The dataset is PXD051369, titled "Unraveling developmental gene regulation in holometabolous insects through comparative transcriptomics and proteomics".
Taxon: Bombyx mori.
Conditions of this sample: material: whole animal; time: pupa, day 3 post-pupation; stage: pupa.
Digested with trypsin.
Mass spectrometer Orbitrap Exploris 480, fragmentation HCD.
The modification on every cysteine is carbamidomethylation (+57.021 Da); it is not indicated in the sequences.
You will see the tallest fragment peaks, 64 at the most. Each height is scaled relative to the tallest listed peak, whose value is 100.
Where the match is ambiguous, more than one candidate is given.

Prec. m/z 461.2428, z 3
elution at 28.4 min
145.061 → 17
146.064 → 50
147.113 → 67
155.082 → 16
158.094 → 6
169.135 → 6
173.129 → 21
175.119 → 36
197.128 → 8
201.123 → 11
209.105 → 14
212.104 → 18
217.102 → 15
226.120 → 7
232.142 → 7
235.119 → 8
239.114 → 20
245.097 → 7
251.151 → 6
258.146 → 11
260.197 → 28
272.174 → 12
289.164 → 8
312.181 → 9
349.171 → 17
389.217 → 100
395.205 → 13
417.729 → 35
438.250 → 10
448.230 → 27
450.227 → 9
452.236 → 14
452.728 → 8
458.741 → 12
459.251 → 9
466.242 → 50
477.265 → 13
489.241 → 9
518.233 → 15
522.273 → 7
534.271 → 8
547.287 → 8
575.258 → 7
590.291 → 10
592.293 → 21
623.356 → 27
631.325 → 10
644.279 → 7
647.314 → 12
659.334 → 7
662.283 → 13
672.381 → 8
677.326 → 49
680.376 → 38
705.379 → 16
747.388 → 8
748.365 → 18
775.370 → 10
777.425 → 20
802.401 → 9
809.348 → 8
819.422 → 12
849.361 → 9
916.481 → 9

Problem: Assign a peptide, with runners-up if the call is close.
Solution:
* HTVGAPNLDKSDK [high, 99%]

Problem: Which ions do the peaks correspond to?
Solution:
147.11: y_1
226.12: int GAP
239.11: b_2
258.15: int TVG
349.17: y_3
395.21: b_4
438.25: a_5
448.23: b_5-H2O
450.23: y_8-NH3²⁺
458.74: y_8²⁺
466.24: b_5
477.27: y_4
592.29: y_5
659.33: b_7-H2O
705.38: y_6
802.40: y_7-NH3
819.42: y_7
916.48: y_8

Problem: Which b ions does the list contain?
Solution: b2, b4 and b5.